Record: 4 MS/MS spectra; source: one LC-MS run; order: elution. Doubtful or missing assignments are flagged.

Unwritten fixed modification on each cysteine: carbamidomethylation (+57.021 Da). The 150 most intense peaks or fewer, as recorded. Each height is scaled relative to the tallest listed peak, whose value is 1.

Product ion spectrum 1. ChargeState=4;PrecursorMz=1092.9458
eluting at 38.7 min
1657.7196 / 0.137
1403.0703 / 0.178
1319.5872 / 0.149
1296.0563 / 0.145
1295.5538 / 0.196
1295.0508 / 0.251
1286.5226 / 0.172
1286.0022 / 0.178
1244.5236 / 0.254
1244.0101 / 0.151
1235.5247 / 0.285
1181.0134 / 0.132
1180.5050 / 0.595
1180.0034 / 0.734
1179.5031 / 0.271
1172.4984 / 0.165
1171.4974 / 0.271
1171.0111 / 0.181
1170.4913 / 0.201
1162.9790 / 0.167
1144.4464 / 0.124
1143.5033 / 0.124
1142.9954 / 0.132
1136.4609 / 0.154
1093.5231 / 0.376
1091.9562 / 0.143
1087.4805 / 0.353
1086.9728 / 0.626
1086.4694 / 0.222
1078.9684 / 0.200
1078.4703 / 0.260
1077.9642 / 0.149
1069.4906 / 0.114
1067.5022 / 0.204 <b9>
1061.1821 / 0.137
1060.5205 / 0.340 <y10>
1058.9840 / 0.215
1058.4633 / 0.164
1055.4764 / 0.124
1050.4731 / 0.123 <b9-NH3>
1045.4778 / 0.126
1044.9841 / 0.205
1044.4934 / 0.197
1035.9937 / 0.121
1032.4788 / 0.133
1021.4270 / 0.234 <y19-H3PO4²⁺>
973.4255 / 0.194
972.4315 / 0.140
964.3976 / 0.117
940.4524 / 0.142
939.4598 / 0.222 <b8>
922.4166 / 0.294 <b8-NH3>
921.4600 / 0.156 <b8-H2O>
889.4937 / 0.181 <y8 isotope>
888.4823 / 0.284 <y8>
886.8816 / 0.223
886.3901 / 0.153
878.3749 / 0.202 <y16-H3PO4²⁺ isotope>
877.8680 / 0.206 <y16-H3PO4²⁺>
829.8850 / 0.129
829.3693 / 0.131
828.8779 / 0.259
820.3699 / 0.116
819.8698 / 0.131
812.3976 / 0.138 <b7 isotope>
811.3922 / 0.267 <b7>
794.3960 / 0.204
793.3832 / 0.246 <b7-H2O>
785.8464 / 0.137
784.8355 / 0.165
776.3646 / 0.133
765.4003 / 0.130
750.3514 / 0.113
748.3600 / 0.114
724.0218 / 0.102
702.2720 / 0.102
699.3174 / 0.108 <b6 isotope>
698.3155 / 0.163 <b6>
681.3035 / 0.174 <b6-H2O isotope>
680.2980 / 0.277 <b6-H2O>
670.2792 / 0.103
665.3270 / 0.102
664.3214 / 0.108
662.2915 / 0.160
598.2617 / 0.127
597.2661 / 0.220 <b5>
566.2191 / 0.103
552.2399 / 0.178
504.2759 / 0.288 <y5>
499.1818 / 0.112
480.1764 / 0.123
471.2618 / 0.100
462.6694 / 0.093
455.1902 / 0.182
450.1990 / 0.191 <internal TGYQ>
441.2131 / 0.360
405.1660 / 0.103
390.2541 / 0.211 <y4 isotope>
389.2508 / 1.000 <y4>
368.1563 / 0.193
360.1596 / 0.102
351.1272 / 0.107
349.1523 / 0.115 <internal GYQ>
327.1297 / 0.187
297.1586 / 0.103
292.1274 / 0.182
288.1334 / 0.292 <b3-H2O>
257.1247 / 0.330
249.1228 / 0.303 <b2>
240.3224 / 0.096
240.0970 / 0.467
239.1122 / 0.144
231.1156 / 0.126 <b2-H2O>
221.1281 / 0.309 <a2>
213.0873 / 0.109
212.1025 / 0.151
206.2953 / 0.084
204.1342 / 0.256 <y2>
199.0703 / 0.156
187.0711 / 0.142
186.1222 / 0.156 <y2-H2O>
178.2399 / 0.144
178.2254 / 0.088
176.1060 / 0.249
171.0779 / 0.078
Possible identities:
  FTGYQTIQQQSSSETEGEGGNTADAS(ph)S(ph)EEEGDRVEDGKGK (35%)
  FTGYQTIQQQSSSETEGEGGNT(ph)ADASS(ph)EEEGDRVEDGKGK (5%)
  FTGYQTIQQQSSSETEGEGGNT(ph)ADAS(ph)SEEEGDRVEDGKGK (5%)
  another sequence or form (55%)

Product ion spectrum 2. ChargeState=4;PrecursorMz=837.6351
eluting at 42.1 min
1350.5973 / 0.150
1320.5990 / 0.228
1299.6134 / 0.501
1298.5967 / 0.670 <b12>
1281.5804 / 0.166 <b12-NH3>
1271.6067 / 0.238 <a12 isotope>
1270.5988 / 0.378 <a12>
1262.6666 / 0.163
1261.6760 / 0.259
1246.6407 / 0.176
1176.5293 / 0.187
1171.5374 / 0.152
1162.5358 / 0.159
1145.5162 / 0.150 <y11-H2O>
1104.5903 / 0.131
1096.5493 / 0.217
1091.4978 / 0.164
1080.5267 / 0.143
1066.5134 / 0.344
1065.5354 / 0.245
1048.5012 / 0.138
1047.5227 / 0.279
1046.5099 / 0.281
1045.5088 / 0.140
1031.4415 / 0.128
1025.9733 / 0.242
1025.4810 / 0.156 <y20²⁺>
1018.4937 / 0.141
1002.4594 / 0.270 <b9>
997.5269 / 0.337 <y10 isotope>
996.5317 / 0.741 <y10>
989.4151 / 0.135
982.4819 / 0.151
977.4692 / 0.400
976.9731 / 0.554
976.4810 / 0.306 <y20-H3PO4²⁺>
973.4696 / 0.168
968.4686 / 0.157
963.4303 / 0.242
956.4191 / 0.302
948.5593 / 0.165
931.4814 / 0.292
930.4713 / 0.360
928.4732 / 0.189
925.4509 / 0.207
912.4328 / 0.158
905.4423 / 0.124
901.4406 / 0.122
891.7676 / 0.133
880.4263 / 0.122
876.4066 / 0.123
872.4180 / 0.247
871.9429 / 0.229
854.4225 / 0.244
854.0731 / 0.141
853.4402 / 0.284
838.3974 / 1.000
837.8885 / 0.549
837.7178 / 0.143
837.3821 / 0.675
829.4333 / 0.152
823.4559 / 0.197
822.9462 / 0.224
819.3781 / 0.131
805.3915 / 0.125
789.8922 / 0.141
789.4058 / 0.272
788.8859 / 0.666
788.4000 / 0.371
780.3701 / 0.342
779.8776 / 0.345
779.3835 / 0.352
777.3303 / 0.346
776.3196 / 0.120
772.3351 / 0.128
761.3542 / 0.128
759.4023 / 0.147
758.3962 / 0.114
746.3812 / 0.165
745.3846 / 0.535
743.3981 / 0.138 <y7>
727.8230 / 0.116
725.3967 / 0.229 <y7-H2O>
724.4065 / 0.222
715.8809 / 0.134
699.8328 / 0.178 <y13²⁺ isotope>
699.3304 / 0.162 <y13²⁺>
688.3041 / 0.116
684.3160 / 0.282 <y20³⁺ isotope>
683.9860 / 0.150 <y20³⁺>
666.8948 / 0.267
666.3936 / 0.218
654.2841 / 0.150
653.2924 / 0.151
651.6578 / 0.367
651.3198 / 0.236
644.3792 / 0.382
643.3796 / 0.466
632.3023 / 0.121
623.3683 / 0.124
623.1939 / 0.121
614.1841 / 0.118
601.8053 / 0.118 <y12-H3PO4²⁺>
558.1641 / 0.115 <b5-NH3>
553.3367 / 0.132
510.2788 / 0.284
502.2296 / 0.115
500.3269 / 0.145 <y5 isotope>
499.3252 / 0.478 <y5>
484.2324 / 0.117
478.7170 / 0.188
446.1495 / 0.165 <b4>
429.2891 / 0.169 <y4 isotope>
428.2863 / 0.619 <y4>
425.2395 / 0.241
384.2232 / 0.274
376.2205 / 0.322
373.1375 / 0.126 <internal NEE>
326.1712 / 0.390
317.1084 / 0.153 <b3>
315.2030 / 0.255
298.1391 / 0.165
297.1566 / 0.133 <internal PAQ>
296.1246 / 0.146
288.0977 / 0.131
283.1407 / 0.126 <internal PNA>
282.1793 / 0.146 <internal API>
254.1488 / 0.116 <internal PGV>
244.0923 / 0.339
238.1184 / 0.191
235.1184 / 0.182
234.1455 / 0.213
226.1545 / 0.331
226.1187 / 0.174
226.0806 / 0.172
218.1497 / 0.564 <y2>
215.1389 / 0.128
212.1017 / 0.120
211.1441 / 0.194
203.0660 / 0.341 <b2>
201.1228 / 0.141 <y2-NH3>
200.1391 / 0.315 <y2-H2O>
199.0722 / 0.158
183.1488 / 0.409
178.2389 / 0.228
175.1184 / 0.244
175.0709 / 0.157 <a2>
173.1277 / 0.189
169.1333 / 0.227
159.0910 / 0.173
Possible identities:
  SDNEETLGRPAQPPNAGESPHS(ph)PGVEDAPIAK (65%)
  SDNEETLGRPAQPPNAGES(ph)PHSPGVEDAPIAK (20%)

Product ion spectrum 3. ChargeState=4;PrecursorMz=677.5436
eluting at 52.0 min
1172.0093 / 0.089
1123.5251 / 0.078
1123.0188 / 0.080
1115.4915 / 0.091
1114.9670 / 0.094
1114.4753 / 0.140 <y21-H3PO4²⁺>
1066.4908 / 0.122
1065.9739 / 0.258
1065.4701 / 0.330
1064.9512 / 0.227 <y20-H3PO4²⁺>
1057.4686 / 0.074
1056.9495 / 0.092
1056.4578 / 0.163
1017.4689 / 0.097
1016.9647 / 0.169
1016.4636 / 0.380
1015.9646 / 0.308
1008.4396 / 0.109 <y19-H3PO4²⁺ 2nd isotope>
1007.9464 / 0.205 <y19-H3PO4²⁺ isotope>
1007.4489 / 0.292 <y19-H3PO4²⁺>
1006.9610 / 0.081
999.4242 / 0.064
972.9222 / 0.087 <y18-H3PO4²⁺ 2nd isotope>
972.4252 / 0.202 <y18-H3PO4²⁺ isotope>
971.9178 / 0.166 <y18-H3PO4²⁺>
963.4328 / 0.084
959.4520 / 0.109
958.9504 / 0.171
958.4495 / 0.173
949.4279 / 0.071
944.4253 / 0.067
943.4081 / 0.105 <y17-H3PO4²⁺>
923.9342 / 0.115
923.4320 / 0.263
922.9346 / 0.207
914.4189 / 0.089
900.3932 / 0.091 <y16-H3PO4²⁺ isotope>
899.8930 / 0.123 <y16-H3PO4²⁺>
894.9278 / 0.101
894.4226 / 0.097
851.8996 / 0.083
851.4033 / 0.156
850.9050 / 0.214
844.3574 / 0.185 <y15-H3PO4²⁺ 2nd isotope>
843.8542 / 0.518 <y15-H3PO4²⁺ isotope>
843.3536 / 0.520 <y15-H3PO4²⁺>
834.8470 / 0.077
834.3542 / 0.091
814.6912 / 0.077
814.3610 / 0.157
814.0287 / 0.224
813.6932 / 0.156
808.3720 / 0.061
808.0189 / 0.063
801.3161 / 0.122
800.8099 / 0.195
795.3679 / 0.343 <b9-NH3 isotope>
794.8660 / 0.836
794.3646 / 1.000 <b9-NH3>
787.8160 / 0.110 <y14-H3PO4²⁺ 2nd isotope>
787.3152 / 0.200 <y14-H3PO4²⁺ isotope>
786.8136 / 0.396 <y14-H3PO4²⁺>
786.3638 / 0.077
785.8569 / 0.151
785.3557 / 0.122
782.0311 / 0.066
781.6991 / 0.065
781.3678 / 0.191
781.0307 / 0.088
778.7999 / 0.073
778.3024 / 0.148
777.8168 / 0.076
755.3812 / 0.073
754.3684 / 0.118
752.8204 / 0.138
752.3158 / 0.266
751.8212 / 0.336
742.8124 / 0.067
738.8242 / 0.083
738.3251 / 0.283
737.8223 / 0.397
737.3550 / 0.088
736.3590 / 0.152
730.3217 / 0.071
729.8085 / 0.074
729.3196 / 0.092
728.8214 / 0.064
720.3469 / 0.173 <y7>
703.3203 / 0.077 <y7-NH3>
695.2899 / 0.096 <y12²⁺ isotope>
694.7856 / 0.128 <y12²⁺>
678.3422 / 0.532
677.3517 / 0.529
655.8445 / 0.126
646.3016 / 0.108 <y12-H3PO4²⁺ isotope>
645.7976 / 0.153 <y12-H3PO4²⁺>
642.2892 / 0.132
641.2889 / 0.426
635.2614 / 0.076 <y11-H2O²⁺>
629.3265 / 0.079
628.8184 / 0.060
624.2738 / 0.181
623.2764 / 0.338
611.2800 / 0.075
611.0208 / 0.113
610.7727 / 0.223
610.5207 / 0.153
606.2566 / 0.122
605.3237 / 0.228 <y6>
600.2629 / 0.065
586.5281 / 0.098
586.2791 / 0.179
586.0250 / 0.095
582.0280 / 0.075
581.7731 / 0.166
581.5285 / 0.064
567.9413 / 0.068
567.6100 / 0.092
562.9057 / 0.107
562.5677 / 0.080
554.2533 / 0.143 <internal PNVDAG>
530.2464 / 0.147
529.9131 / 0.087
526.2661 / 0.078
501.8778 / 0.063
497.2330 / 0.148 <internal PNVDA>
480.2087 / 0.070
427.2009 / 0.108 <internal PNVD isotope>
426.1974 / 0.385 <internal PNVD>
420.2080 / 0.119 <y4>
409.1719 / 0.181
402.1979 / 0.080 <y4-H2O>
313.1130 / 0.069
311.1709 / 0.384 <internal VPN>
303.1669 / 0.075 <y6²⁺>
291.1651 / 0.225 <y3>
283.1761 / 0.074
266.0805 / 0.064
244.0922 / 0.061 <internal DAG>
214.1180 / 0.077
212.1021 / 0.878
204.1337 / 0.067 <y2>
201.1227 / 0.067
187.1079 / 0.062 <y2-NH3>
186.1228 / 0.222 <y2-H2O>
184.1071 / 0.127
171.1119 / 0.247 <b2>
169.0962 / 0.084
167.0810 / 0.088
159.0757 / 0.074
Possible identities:
  AVPNVDAGSIIS(ph)DTERS(ph)DDGKESGK (60%)
  AVPNVDAGSIIS(ph)DT(ph)ERSDDGKESGK (40%)

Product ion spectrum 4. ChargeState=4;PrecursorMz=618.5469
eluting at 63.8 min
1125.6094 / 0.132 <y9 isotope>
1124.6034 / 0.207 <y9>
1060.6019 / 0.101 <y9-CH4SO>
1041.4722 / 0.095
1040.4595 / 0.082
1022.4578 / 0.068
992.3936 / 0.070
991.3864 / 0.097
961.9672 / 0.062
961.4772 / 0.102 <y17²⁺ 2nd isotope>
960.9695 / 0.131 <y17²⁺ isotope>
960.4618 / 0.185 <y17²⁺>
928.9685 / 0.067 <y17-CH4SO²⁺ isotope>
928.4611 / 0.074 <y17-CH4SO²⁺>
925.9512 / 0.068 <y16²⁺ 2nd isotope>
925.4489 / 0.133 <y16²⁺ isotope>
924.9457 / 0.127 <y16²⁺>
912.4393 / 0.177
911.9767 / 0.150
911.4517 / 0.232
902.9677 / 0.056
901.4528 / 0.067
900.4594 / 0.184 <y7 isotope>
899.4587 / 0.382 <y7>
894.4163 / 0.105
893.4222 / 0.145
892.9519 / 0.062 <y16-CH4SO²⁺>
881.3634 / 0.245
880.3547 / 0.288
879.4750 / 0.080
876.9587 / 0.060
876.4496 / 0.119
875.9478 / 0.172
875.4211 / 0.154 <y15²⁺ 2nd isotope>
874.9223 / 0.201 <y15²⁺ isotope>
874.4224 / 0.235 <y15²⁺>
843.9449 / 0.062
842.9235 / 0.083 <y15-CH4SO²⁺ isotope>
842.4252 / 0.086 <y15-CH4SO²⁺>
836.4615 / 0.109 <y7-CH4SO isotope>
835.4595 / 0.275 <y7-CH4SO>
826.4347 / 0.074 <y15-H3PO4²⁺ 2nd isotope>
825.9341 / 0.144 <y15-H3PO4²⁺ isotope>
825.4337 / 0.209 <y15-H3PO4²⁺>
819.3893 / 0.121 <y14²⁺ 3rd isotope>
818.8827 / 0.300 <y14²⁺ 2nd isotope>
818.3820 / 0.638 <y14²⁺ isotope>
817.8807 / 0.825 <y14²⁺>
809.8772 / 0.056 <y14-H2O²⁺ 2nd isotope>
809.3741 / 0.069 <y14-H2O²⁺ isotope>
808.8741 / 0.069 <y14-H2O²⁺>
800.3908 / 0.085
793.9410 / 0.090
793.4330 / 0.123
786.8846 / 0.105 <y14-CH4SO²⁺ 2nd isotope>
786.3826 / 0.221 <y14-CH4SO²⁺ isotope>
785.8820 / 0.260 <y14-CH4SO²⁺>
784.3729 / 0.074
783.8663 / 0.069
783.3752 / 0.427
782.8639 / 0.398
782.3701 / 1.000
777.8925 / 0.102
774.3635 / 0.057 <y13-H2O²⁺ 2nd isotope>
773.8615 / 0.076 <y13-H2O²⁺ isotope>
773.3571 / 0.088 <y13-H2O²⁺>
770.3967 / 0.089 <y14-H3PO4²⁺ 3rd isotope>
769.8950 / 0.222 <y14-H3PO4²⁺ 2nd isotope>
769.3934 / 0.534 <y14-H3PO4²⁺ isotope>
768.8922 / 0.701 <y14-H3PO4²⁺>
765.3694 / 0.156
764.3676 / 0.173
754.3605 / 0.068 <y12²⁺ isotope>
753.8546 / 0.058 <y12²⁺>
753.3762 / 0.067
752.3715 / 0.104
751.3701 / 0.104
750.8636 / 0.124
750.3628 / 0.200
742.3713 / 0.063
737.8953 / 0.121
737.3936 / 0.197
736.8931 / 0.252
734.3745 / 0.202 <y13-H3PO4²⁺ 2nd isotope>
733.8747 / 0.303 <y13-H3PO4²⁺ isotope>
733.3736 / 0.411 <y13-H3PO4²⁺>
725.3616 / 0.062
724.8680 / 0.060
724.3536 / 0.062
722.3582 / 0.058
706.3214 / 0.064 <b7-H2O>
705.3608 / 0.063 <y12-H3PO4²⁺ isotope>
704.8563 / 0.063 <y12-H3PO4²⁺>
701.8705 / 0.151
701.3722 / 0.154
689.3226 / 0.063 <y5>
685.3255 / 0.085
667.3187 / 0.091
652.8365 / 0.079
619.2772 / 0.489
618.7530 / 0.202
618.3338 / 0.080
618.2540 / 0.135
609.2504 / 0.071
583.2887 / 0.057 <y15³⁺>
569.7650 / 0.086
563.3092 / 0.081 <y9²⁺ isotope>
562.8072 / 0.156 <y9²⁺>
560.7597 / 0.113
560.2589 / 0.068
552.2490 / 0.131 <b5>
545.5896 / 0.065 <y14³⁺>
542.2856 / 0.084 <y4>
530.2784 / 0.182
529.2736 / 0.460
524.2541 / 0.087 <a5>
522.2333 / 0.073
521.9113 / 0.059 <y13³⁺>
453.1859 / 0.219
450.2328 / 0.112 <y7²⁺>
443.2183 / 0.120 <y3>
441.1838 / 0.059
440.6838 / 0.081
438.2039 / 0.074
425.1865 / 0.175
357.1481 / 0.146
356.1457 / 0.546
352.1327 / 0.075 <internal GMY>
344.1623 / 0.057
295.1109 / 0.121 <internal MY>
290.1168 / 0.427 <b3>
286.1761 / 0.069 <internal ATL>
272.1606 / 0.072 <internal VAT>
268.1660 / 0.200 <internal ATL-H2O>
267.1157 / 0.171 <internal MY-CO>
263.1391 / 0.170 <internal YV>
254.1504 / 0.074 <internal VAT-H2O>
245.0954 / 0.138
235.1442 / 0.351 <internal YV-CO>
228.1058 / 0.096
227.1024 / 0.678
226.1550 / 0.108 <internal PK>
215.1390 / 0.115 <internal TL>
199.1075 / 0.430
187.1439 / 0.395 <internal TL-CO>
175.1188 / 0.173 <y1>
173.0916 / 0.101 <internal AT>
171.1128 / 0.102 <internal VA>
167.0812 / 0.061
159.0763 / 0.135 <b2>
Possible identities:
  TGMYVATLAGSQS(ph)PKPLM(ox)VHMR (95%)
PTMs: phosphorylation on S13 and oxidation on M18; Elemental formula: C103H172N29O33PS3

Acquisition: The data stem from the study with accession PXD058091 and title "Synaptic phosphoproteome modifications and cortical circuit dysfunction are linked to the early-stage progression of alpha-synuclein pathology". Species of origin: Mus musculus. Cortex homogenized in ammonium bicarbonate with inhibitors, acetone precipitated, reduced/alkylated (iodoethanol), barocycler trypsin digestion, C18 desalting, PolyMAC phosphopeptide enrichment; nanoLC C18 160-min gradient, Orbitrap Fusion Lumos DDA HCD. Experimental condition: strain: C57; material: sensorimotor cortex homogenate; treatment: alpha-synuclein preformed fibrils; time: 3 months post-injection; extract: phosphopeptide enrichment (PolyMAC). The enzyme used for digestion was trypsin. Instrument used: Orbitrap Fusion Lumos. Fragmentation used: HCD.